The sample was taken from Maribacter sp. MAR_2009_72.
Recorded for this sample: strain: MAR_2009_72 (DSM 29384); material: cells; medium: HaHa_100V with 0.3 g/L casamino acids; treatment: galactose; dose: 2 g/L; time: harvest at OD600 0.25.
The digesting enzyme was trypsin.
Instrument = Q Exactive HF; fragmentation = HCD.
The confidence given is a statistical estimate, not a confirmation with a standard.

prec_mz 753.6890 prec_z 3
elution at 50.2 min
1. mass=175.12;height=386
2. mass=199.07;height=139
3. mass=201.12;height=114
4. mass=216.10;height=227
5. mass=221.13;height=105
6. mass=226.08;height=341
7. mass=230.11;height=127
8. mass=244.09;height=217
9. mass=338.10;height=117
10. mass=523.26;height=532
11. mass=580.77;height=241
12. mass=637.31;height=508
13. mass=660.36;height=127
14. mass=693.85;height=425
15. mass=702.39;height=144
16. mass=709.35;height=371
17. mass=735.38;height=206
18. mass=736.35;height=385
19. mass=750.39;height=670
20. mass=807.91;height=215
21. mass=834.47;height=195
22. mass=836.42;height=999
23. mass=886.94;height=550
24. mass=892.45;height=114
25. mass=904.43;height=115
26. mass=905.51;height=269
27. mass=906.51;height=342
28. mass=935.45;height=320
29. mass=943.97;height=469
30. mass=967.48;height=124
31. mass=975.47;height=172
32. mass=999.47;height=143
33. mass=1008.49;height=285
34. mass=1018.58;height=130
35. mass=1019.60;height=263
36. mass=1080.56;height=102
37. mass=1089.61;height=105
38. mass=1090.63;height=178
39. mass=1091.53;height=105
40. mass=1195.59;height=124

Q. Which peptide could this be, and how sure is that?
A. ENENTGDLILDNNDLERER
Confidence: 99%
Competing matches: none close

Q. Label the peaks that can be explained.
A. 175.12: y1, 702.39: y5, 523.26: y8^2, 580.77: y9^2, 637.31: y10^2, 693.85: y11^2, 750.39: y12^2, 807.91: y13^2, 836.42: y14^2, 886.94: y15^2, 943.97: y16^2, 1008.49: y17^2, 244.09: b2, 935.45: y16-NH3^2, 999.47: y17-H2O^2, 226.08: b2-H2O, 216.10: a2

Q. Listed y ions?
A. y1, y5, y8, y9, y10, y11, y12, y13, y14, y15, y16 and y17.

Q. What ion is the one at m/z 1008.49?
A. It is y17^2 at m/z 1008.49: the last 17 residues (ENTGDLILDNNDLERER), charge 2+.

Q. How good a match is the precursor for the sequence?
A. The deviation from the calculated m/z of 753.6876 is +1.8 ppm.

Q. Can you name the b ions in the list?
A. b2.